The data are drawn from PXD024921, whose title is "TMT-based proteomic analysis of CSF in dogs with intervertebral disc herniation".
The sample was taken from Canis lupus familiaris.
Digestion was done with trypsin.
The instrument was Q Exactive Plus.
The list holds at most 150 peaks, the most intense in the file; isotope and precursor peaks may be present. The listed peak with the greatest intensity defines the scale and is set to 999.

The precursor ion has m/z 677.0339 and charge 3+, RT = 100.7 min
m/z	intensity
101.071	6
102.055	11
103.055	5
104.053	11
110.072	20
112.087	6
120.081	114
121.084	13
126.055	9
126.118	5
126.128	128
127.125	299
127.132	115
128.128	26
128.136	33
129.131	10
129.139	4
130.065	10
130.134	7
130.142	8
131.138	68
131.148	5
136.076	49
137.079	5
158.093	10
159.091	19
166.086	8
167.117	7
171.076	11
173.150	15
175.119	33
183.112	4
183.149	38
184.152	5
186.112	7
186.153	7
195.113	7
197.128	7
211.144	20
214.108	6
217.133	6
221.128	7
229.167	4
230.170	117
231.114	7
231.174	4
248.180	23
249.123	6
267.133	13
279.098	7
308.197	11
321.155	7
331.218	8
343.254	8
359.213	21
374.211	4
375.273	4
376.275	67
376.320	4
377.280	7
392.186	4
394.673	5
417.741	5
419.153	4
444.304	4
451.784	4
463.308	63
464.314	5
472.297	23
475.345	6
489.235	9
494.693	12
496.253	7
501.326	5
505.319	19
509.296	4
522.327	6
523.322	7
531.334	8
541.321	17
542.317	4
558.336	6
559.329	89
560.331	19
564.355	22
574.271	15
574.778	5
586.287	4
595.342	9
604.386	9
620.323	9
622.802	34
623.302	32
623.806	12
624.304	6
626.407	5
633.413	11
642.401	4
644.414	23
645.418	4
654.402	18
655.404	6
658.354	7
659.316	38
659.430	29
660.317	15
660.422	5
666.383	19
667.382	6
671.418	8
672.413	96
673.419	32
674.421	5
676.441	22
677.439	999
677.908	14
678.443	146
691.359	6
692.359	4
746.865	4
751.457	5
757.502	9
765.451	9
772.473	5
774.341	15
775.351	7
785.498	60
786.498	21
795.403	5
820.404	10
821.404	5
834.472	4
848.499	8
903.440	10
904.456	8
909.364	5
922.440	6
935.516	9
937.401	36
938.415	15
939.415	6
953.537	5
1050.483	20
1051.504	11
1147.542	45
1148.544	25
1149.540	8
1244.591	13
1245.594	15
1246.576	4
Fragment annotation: 175.119 [y1 +R], 496.253 [y4 +SAY], 659.316 [y5 +Y], 774.341 [y6 +D], 937.401 [y7 +Y], 1050.483 [y8 +L], 1147.542 [y9 +P], 574.271 [y9++], 1244.591 [y10 +P], 622.802 [y10++], 359.213 [b1 +[TMT6plex]-E], 472.297 [b2 +L], 559.329 [b3 +S], 672.413 [b4 +L], 785.498 [b5 +L], 158.093 [y1-NH3], 321.155 [y2-NH3], 541.321 [b3-H2O], 654.402 [b4-H2O], 331.218 [a1], 444.304 [a2], 531.334 [a3], 644.414 [a4], 757.502 [a5], 308.197 [int LPP], 489.235 [int PLYD], 586.287 [int PPLYD], 102.055 [Imm-E], 112.087 [Imm-R-NH3], 136.076 [Imm-Y], 230.170 [cleaved tag], 126.118 [tag reporter], 126.128 [tag reporter], 127.125 [tag reporter], 127.132 [tag reporter], 128.128 [tag reporter], 128.136 [tag reporter], 129.131 [tag reporter], 129.139 [tag reporter], 130.134 [tag reporter], 130.142 [tag reporter], 131.138 [tag reporter], 131.148 [tag reporter], 137.079 [Imm-Y iso1], 231.174 [cleaved tag iso1], 560.331 [b3 iso1], 574.778 [y9++ iso1], 623.302 [y10++ iso1], 623.806 [y10++ iso2], 624.304 [y10++ iso3], 645.418 [a4 iso1], 655.404 [b4-H2O iso1], 660.317 [y5 iso1], 673.419 [b4 iso1], 674.421 [b4 iso2], 775.351 [y6 iso1], 786.498 [b5 iso1], 1148.544 [y9 iso1], 1149.540 [y9 iso2], 1245.594 [y10 iso1]
Likeliest peptide: [TMT6plex]-ELSLLPPLYDYSAYR
Conf.: confident
Other contenders: none
Mods: a TMT 6/10/11-plex tag on the N-terminus | Matched intensity: 46% | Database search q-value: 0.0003 | Order taken from the database: S12-Y14